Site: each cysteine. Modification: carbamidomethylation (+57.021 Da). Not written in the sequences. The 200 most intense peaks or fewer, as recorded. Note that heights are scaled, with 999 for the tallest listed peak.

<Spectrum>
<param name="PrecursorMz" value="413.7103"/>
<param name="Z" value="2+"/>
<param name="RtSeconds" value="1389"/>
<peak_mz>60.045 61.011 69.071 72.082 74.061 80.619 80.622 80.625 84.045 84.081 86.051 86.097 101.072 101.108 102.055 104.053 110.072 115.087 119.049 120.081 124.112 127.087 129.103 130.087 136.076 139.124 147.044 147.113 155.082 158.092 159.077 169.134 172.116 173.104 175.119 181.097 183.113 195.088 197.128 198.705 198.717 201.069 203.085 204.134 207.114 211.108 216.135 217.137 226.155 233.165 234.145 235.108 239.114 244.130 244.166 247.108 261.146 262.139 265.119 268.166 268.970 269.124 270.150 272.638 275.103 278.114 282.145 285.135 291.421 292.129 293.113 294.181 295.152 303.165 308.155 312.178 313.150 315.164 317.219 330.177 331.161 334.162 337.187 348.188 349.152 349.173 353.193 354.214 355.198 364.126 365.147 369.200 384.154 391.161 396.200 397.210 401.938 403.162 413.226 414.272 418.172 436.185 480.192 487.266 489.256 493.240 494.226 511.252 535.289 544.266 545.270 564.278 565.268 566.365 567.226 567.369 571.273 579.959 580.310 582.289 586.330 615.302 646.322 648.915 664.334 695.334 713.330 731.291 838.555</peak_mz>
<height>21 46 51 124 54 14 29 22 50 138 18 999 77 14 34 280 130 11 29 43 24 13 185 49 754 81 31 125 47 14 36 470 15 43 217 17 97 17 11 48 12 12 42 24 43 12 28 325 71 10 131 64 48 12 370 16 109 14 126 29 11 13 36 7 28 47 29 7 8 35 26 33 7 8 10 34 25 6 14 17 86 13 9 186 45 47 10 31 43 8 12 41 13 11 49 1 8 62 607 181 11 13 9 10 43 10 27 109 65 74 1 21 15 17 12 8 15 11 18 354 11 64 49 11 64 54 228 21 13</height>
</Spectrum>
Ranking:
* IMAYNSK 99%
Modified residues: none
Molecular formula: C36H59N9O11S
Monoisotopic mass: 825.4055 Da
Precursor mass error: +0.7 ppm
Share of listed intensity explained: 48%
Bonds covered: 6 of 6
Protein: Ribose-5-phosphate isomerase A (rpiA, A0A0B7H081)
Residues: 122-128
Measured neutral mass: 825.406 Da
Order not fixed by the main ion series: none
Fragment matches: [(60.045, "Imm-S"), (84.081, "Imm-K-NH3"), (86.097, "Imm-L/I"), (101.108, "Imm-K"), (104.053, "Imm-M"), (129.103, "y1-H2O+"), (130.087, "y1-NH3+"), (136.076, "Imm-Y"), (147.113, "y1+"), (203.085, "internal MA"), (207.114, "internal AY-CO"), (216.135, "y2-H2O+"), (217.137, "a2+"), (234.145, "y2+"), (235.108, "internal AY"), (278.114, "internal YN"), (330.177, "y3-H2O+"), (331.161, "y3-NH3+"), (348.188, "y3+"), (349.152, "internal AYN"), (365.147, "internal YNS"), (436.185, "internal AYNS"), (480.192, "internal MAYN"), (493.240, "y4-H2O+"), (494.226, "y4-NH3+"), (511.252, "y4+"), (564.278, "y5-H2O+"), (565.268, "y5-NH3+"), (582.289, "y5+"), (713.330, "y6+")]

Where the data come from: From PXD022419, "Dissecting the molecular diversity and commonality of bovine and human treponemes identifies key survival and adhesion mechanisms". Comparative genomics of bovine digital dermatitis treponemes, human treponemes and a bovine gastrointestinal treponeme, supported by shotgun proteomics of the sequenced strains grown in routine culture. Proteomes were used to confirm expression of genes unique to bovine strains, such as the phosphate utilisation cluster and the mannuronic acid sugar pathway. Experimental condition: organism: Treponema phagedenis; material: cell pellet. The peptides come from proteins digested with trypsin. For these measurements the instrument was Q Exactive.